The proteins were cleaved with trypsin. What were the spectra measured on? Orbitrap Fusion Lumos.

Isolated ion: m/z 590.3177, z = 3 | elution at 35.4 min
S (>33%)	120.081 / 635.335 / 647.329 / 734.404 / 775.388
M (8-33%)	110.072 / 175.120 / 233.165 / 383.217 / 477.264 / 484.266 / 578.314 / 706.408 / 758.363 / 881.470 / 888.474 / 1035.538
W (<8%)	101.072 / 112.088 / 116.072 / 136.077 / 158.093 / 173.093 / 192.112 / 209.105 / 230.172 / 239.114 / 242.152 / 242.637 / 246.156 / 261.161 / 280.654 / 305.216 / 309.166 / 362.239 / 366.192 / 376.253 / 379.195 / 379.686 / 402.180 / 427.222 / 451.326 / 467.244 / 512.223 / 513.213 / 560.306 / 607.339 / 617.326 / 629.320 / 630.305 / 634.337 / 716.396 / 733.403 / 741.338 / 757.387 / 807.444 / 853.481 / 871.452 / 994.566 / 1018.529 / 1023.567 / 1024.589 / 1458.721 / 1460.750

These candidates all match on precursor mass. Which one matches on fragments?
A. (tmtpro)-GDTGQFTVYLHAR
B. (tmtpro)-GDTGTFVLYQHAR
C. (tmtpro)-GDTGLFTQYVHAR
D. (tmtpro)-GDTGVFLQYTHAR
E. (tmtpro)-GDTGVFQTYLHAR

D
Matched b and y fragment ions: 8 for A, 8 for B, 8 for C, 17 for D and 12 for E.

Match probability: 99%
Annotation: 175.120: y1; 246.156: y2; 383.217: y3; 192.112: y3(2+); 484.266: y4; 242.637: y4(2+); 647.329: y5; 775.388: y6; 888.474: y7; 1035.538: y8; 362.239: b1; 477.264: b2; 578.314: b3; 635.335: b4; 734.404: b5; 881.470: b6; 994.566: b7; 158.093: y1-17; 366.192: y3-17; 629.320: y5-18; 630.305: y5-17; 758.363: y6-17; 379.195: y6-18(2+); 379.686: y6-17(2+); 871.452: y7-17; 560.306: b3-18; 617.326: b4-18; 716.396: b5-18; 607.339: a4; 706.408: a5; 853.481: a6; 209.105: HA internal; 233.165: FL-28 internal; 239.114: TH internal; 242.152: LQ internal; 261.161: FL internal; 402.180: YTH internal; 101.072: immonium Q; 110.072: immonium H; 112.088: immonium R-17; 120.081: immonium F; 136.077: immonium Y; 305.216: tag ion